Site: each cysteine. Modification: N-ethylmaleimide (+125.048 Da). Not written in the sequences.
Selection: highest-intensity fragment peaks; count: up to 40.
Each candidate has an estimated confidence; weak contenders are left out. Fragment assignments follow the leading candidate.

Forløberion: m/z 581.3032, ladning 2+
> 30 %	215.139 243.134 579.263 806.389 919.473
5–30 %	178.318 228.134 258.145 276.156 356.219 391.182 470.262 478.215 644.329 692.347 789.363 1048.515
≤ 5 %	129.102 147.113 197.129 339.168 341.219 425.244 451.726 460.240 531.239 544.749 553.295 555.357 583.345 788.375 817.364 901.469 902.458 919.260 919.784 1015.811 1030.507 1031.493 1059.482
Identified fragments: 129.102 [y1-18] | 147.113 [y1] | 215.139 [a2] | 228.134 [internal IN] | 243.134 [b2] | 258.145 [y2-18] | 276.156 [y2] | 341.219 [internal INL] | 356.219 [b3] | 391.182 [y3] | 451.726 [y8-17^2] | 460.240 [y8^2] | 470.262 [b4] | 478.215 [y4] | 579.263 [y5] | 583.345 [b5] | 692.347 [y6] | 788.375 [y7-18] | 789.363 [y7-17] | 806.389 [y7] | 901.469 [y8-18] | 919.473 [y8] | 1030.507 [y9-18] | 1031.493 [y9-17] | 1048.515 [y9]
Proposed peptide: LEINLTSDEK, probability 99%
Chemical formula: C49H84N12O20 | Intensity explained: 91% | Backbone bonds with an ion: 9 of 9 | Observed mass: 1160.592 Da

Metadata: Species listed for the study: Yarrowia lipolytica and Rhodotorula toruloides. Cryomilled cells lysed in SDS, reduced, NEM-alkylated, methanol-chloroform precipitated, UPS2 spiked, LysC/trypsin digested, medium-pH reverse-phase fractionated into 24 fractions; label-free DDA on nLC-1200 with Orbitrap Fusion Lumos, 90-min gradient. Experimental condition: strain: IFO0880; material: cells; method: label-free data-dependent acquisition, Orbitrap Fusion Lumos. The digestion used trypsin. Precursor fragmentation: HCD.